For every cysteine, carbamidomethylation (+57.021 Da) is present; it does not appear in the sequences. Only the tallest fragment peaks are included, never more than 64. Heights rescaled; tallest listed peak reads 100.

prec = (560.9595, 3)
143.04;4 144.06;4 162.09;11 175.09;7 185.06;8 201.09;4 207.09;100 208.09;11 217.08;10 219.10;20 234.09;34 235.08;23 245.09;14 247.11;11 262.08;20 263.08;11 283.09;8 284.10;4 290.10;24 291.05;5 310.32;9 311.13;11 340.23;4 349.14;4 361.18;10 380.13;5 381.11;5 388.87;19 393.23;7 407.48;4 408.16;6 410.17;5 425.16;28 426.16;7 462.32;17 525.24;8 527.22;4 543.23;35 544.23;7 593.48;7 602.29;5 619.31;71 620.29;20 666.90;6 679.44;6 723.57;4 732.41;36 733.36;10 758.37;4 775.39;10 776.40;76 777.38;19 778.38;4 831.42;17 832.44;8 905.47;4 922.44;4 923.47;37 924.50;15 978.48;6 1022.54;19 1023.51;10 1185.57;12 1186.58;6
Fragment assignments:
y1: 185.06
a2: 207.09
b2-H2O: 217.08
y5^2: 340.23
b3: 349.14
y6^2: 388.87
y7^2: 462.32
y4-H2O: 525.24
y4: 543.23
y4 iso1: 544.23
y9^2: 593.48
y10^2: 666.90
y5: 679.44
b6: 758.37
y6: 776.40
y6 iso1: 777.38
b7: 905.47
y7: 923.47
y7 iso1: 924.50
y8: 1022.54
y8 iso1: 1023.51
y9: 1185.57
y9 iso1: 1186.58
Best hit: SFNFYVFPK[Label:13C(6)15N(2)]PFNR[Label:13C(6)15N(4)] (secure)
Modifications: a heavy SILAC label on K9 and a heavy SILAC label on R13; Calculated monoisotopic mass: 1679.8579 Da; Matched intensity: 46%

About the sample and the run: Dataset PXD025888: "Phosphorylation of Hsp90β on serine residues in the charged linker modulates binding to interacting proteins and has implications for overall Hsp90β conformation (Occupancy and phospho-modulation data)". The sample derives from Homo sapiens. Acquired on Orbitrap Fusion. Low-resolution MS/MS; allow 0.5 m/z on fragment masses.